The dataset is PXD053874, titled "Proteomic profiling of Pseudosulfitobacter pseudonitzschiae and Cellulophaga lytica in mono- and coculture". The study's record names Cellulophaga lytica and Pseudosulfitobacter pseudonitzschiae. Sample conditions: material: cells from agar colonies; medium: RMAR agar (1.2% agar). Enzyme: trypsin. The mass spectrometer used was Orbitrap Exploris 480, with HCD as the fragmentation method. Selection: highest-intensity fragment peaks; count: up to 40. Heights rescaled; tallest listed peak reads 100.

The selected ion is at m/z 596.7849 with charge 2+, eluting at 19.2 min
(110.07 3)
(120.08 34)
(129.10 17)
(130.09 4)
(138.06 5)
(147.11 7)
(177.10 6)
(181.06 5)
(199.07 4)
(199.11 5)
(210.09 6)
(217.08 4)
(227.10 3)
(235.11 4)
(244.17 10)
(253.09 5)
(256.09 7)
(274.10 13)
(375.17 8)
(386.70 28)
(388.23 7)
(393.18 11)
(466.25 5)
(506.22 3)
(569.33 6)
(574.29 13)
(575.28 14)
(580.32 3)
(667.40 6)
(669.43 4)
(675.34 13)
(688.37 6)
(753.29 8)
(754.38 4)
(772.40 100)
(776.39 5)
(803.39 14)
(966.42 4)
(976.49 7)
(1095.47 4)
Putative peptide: ESGFPTGEGVGR
Estimated confidence: firm, 99%
Mods: none
Calculated monoisotopic mass: 1191.5520 Da
Precursor error: +2.7 ppm
Share of listed intensity explained: 57%
Protein: Glycosyl hydrolase BNR repeat-containing protein (Celly_1400, F0RHW3)
Organism: Cellulophaga lytica
Order not shown by the fragments: E1-S2, G7-E8, G9-R12
Interpreted peaks: 120.08 (imm F), 199.07 (b2-H2O), 199.11 (internal PT), 217.08 (b2), 256.09 (b3-H2O), 274.10 (b3), 386.70 (y8++), 388.23 (y4), 574.29 (y6), 675.34 (y7), 754.38 (y8-H2O), 772.40 (y8), 976.49 (y10)